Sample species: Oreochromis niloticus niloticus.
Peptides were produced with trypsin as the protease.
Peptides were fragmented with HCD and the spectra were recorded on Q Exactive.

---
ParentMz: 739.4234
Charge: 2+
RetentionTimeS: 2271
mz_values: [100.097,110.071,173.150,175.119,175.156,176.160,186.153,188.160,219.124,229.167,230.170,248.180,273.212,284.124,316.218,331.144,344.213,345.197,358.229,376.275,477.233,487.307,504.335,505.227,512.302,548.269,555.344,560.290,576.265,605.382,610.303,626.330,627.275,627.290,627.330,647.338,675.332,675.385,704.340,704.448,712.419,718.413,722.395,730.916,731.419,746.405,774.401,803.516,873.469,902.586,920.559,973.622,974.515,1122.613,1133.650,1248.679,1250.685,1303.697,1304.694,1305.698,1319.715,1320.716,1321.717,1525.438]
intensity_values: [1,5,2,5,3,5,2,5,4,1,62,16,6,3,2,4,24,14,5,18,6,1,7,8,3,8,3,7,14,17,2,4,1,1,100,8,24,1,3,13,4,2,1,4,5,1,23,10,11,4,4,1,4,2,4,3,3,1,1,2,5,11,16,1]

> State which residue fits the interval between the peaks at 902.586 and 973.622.
Spacing 71.036 -> alanine (A), residue mass 71.037.

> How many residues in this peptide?
Residues: 9.

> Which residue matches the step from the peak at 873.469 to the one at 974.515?
Between the peaks lies a gap of 101.046, matching threonine (T), for which the residue mass is 101.048.

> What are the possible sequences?
[TMT6plex]-DC[Carbamidomethyl]AVVVTQK[TMT6plex]
Conf.: 0.99
Next best: nothing close

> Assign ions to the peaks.
230.170 is cleaved tag, 331.144 is C[Carbamidomethyl]AV internal, 344.213 is y4-NH3 2+, 345.197 is b1, 376.275 is y1, 477.233 is a2, 504.335 is y2, 505.227 is b2, 548.269 is a3, 576.265 is b3, 605.382 is y3, 647.338 is a4, 675.332 is b4, 704.448 is y4, 730.916 is precursor-NH3 2+, 731.419 is precursor-NH3 2+ isotope, 746.405 is a5, 774.401 is b5, 803.516 is y5, 873.469 is b6, 902.586 is y6, 973.622 is y7, 974.515 is b7, 1133.650 is y8

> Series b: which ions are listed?
b1, b2, b3, b4, b5, b6 and b7.

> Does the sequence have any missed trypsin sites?
None.